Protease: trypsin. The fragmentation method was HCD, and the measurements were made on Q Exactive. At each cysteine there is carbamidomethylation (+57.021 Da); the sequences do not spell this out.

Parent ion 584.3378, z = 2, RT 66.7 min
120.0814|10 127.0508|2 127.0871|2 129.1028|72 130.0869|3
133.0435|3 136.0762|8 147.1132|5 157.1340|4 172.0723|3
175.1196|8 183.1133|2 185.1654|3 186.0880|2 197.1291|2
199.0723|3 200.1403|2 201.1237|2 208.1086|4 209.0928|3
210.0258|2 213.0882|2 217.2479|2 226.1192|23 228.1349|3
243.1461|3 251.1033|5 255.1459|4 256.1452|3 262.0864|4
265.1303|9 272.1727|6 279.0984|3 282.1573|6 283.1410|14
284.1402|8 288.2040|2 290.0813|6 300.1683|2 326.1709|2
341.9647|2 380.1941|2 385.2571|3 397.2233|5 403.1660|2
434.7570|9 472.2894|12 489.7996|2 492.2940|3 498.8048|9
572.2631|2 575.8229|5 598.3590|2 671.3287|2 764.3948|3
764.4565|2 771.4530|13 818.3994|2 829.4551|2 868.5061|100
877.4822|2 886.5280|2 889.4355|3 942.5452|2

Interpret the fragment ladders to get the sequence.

The uncharged mass of the precursor at m/z 584.3378 (2+) is 1166.661 Da.

The y ions, taken from the C-terminus, build up from water plus a proton (19.018):
y1 175.1196: +156.1018 = R
y2 272.1727: +97.0531 = P
y3 385.2571: +113.0844 = L/I
y4 472.2894: +87.0323 = S
y6 771.4530: +299.1636 = a gap that fits L/I + W (order open)
y7 868.5061: +97.0531 = P
Going from the last y ion to the whole peptide (MH+): 299.16 = a gap that fits L/I + W (order open)

b series, read from the N-terminus, starting from a proton (1.007):
b2 172.0723: +171.0650 = a gap that fits G + N (order open)
b3 300.1683: +128.0960 = K
b4 397.2233: +97.0550 = P

Partial sequence: [gap 171.0650]KP[gap 299.1636]SLPR. L stands for leucine or isoleucine, which have the same mass.

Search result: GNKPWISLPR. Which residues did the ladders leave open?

171.0650: GN, 171.064 by calculation
299.1636: WI, 299.163 by calculation
Its calculated mass is 1166.656 Da, and the precursor gives 1166.661.

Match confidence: 0.99
Marked peaks: y1 +R (175.1196), y2 +P (272.1727), y3 +L (385.2571), y4 +S (472.2894), y6 +WI (771.4530), y7 +P (868.5061), y7^2 (434.7570), y8^2 +K (498.8048), b2 +GN (172.0723), b3 +K (300.1683), b4 +P (397.2233), y2-NH3 (255.1459), y8-H2O^2 (489.7996), b3-H2O (282.1573), b3-NH3 (283.1410), b4-NH3 (380.1941), prec-NH3^2 (575.8229), internal IS-H2O (183.1133), internal IS (201.1237), internal NK (243.1461), internal PW-CO (256.1452), internal PW (284.1402)